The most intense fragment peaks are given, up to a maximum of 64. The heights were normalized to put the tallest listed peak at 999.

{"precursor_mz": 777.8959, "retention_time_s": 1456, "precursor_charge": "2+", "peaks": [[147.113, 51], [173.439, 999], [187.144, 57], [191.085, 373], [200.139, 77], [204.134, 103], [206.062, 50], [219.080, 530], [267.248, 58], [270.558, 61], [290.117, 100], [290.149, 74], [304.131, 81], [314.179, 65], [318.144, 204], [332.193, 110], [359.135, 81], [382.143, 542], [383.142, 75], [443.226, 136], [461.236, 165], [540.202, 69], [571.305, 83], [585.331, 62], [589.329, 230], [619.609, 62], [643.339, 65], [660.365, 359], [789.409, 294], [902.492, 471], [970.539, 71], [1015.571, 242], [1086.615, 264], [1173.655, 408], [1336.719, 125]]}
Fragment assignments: 147.113 = y1 +K; 204.134 = y2 +G; 332.193 = y3 +Q; 461.236 = y4 +E; 589.329 = y5 +K; 660.365 = y6 +A; 789.409 = y7 +E; 902.492 = y8 +L; 1015.571 = y9 +L; 1086.615 = y10 +A; 1173.655 = y11 +S; 1336.719 = y12 +Y; 219.080 = b2 +M[Oxidation]A; 382.143 = b3 +Y; 314.179 = y3-H2O; 443.226 = y4-H2O; 643.339 = y6-NH3; 318.144 = b3-CH4SO; 191.085 = a2; 200.139 = internal-AK
Candidates, best first:
#1 M[Oxidation]AYSALLEAKEQGK | 99%
Modifications: oxidation on M1; Elemental formula: C67H111N17O23S; Mass error: +0.8 ppm; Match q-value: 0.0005; Source protein: Aldo/keto reductase putative ferredoxin (CD630_05610, Q189A3); Species: Clostridioides difficile; Measured neutral mass: 1553.777 Da; Stretches of unproven order: M1-A2

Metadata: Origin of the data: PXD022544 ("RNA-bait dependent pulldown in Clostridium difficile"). The biological source of the sample is Clostridioides difficile 630. Protease for the digest: trypsin. Peptides were fragmented with HCD and the spectra were recorded on Orbitrap Fusion.